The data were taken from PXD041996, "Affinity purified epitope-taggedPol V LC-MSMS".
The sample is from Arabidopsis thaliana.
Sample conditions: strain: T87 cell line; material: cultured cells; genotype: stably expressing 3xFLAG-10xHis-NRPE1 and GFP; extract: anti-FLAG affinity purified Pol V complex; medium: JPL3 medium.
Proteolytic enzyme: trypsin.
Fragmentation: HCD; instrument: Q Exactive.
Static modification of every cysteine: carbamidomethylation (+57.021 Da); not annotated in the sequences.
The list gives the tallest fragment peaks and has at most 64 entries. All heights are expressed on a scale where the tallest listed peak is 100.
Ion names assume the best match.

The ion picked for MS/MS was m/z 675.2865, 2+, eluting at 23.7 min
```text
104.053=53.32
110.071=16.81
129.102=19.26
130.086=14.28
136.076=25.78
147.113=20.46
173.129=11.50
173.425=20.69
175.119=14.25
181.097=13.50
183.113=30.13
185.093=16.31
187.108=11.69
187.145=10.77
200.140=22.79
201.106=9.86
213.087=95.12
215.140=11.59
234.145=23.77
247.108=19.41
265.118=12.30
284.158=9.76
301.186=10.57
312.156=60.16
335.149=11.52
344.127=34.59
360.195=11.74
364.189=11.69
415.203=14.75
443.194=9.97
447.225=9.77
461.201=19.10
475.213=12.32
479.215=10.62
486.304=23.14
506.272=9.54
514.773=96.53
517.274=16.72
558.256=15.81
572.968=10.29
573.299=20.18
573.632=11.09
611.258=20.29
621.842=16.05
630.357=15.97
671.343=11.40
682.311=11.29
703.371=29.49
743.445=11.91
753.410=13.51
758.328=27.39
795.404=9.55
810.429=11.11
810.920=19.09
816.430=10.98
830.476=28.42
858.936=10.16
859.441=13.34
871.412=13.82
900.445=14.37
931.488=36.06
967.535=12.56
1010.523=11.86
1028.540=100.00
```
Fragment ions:
mz,ion
175.12,y1 +R
335.15,y2 +C
611.26,y4 +FE
758.33,y5 +F
871.41,y6 +L
Candidate peptides:
1. GSSSCLFFECR: very likely, 85%
Modifications: only the fixed ones; Calculated monoisotopic mass: 1348.5540 Da; Bonds covered: 5 of 10; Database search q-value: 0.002; Protein match: Ribosome biogenesis protein BRX1 homolog 1 (BRIX1-1, Q9LE16); Protein positions: 105-115; Species: Arabidopsis thaliana; Order taken from the database: G1-C5, F8-E9